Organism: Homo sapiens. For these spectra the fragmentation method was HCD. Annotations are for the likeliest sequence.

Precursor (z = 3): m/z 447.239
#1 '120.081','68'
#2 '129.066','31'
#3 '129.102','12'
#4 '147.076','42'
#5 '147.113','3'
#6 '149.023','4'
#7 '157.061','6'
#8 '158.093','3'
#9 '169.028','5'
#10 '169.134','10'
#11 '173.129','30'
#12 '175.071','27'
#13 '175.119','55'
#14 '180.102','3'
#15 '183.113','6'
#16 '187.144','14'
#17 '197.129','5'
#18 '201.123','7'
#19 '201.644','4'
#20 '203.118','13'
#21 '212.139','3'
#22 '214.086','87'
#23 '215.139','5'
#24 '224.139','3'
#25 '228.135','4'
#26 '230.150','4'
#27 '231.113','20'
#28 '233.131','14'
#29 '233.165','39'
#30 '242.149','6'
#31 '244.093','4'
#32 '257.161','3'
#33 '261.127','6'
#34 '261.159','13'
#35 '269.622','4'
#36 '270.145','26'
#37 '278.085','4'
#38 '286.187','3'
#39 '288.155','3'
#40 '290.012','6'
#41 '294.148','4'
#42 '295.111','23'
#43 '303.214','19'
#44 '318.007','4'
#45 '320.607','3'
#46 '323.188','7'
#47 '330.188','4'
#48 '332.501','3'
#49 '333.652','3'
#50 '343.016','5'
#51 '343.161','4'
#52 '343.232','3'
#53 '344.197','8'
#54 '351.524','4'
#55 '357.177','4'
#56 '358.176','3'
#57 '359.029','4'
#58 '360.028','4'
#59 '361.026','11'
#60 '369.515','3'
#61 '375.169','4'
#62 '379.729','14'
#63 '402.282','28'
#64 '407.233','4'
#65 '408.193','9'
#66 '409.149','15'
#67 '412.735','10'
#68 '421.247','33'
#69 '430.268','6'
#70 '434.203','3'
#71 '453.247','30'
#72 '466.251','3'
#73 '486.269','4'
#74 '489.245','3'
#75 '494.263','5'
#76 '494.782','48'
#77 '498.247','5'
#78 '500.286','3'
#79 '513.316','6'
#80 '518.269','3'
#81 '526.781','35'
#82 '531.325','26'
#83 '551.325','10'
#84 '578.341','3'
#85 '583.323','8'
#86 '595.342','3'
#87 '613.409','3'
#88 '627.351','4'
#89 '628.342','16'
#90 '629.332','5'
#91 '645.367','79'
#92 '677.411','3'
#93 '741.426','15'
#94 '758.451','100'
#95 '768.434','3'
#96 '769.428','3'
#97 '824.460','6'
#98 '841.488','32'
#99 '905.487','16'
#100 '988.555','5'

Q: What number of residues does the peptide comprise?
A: It contains 11 residues.

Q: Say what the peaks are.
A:
175.119: y1 +R
303.214: y2 +K
402.282: y3 +V
201.644: y3^2+
531.325: y4 +E
645.367: y5 +N
323.188: y5^2+
758.451: y6 +L
379.729: y6^2+
905.487: y7 +M(ox)
453.247: y7^2+
526.781: y8^2+ +F
351.524: y8^3+
583.323: y9^2+ +L
175.071: b2 +SS
288.155: b3 +L
158.093: y1-NH3
286.187: y2-NH3
513.316: y4-H2O
257.161: y4-H2O^2+
627.351: y5-H2O
628.342: y5-NH3
741.426: y6-NH3
841.488: y7-CH4SO
421.247: y7-CH4SO^2+
988.555: y8-CH4SO
494.782: y8-CH4SO^2+
518.269: y8-NH3^2+
551.325: y9-CH4SO^2+
157.061: b2-H2O
270.145: b3-H2O
147.076: a2
173.129: int(SL-CO)
183.113: int(SL-H2O)
201.123: int(SL)
228.135: int(LN)
233.131: int(M(ox)L-CO)
233.165: int(LF-CO)
244.093: int(NE)
261.127: int(M(ox)L)
261.159: int(LF)
295.111: int(FM(ox))
343.161: int(NEV)
357.177: int(LNE)
375.169: int(M(ox)LN)
408.193: int(LFM(ox))
120.081: immonium F

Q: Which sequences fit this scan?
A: {"SSLFM(ox)LNEVKR": "confident, 99%"}